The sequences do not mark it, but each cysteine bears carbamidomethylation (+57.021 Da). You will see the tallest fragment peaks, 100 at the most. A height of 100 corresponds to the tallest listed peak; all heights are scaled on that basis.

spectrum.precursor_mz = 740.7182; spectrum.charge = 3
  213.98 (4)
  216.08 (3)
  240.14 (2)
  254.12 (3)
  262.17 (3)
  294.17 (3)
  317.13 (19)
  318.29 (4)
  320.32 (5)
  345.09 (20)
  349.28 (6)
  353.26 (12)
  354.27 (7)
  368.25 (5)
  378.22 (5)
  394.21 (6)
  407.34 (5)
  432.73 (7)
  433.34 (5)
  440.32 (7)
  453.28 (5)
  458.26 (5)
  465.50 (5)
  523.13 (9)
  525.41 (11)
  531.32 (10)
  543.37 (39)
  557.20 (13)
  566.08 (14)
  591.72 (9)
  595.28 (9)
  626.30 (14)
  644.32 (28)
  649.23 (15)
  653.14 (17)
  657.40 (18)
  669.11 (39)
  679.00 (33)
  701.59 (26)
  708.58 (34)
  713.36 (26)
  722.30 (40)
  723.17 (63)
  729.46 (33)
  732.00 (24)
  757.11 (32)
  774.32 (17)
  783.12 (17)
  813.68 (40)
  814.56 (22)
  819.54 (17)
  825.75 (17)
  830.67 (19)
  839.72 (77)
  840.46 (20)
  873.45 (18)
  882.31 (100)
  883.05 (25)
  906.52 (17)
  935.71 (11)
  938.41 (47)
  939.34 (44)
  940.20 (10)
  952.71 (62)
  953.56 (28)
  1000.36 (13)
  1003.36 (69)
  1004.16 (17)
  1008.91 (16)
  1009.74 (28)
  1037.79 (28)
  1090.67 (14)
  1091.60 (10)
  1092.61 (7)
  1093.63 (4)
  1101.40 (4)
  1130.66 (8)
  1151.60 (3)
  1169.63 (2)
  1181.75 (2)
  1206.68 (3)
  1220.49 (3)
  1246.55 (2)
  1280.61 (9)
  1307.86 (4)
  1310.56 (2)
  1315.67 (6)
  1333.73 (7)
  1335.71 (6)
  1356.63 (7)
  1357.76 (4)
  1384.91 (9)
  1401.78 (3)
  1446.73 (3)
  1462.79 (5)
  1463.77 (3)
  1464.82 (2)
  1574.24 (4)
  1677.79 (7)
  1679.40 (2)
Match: SQELHLRPESHSYLPELGK
Confidence: 99%
Mods: none | Backbone bonds with an ion: 14 of 18 | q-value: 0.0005 | Protein match: Nuclear receptor corepressor 2 (NCOR2, Q9Y618) | Neutral mass: 2219.133 Da
Fragment annotation: b(2) (216.08); y(3) or a(3) (317.13); b(3) (345.09); b(7)++ (432.73); b(4)-H2O (440.32); b(4) (458.26); y(5)-H2O (525.41); y(5) (543.37); y(10)++ (566.08); b(5) (595.28); y(16)+++ (626.30); y(17)+++ (669.11); y(12)++ (679.00); b(12)++ (701.59); b(6) (708.58); y(13)++ (757.11); b(13)-NH3++ or b(13)-H2O++ (774.32); b(13)++ (783.12); y(14)++ (813.68); y(7) (819.54); b(14)-H2O++ (830.67); b(14)++ (839.72); y(15)++ (882.31); y(8) (906.52); y(16)++ (938.41); b(16)++ (952.71); y(17)++ (1003.36); b(17)++ (1008.91); b(18)++ (1037.79); b(9) (1090.67); b(9) iso1 (1091.60); y(10) (1130.66); y(12) (1356.63); y(12) iso1 (1357.76); b(12) (1401.78); b(14) (1677.79)

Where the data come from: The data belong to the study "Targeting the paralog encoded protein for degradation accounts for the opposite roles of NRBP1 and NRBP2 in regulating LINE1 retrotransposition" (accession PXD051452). Organism(s): Homo sapiens. Recorded for this sample: strain: MCF-7; material: cells; extract: immunoprecipitate, in-gel trypsin digest. Protease used: trypsin. Fragment masses are of low resolution, good to about 0.5 m/z.